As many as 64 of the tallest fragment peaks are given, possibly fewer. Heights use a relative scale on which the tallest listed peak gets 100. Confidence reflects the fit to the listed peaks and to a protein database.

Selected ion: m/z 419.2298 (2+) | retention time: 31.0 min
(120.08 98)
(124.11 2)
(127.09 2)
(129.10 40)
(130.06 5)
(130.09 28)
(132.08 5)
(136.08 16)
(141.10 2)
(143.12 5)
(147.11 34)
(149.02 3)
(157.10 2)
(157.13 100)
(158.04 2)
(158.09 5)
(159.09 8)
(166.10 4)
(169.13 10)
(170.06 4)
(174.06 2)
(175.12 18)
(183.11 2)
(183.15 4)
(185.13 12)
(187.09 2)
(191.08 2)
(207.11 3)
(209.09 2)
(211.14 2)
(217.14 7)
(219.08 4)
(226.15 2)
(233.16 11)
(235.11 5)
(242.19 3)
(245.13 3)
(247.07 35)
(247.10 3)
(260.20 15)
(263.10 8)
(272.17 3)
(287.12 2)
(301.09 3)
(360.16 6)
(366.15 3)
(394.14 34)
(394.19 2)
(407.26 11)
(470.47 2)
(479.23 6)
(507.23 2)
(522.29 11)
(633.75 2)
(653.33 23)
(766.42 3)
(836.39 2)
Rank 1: ALMDFIK (99%)
PTMs: none | Elemental formula: C39H64N8O10S | Backbone bonds with an ion: 6 of 6 | Order taken from the database: none
Fragment assignments:
(120.08 98) "Imm-F"
(124.11 2) "?"
(127.09 2) "?"
(129.10 40) "y1-H2O"
(130.06 5) "?"
(130.09 28) "y1-NH3"
(132.08 5) "?"
(136.08 16) "?"
(141.10 2) "?"
(143.12 5) "?"
(147.11 34) "y1"
(149.02 3) "?"
(157.10 2) "?"
(157.13 100) "a2"
(158.04 2) "?"
(158.09 5) "?"
(159.09 8) "?"
(166.10 4) "?"
(169.13 10) "?"
(170.06 4) "?"
(174.06 2) "?"
(175.12 18) "?"
(183.11 2) "?"
(183.15 4) "?"
(185.13 12) "b2"
(187.09 2) "?"
(191.08 2) "?"
(207.11 3) "?"
(209.09 2) "?"
(211.14 2) "?"
(217.14 7) "internal-LM-CO"
(219.08 4) "internal-MD-CO"
(226.15 2) "?"
(233.16 11) "?"
(235.11 5) "internal-DF-CO"
(242.19 3) "y2-H2O"
(245.13 3) "internal-LM"
(247.07 35) "internal-MD"
(247.10 3) "?"
(260.20 15) "y2"
(263.10 8) "internal-DF"
(272.17 3) "?"
(287.12 2) "?"
(301.09 3) "?"
(360.16 6) "internal-LMD"
(366.15 3) "?"
(394.14 34) "internal-MDF"
(394.19 2) "?"
(407.26 11) "y3"
(470.47 2) "?"
(479.23 6) "?"
(507.23 2) "?"
(522.29 11) "y4"
(633.75 2) "?"
(653.33 23) "y5"
(766.42 3) "y6"
(836.39 2) "?"

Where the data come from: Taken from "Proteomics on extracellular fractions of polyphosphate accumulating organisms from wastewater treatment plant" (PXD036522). Sample details: organism: polyphosphate accumulating organism enrichment (Ca. Accumulibacter, Dechloromonas); material: extracellular polymeric substances of enrichment biomass; treatment: 13C-acetate labelling; medium: mineral medium with acetate and yeast extract; setting: anaerobic-aerobic sequencing batch reactor, end of aerobic phase; extract: alkaline EPS extraction (0.1 M NaOH, 80 °C). Peptides were produced with trypsin as the protease. Acquired on Q Exactive with HCD.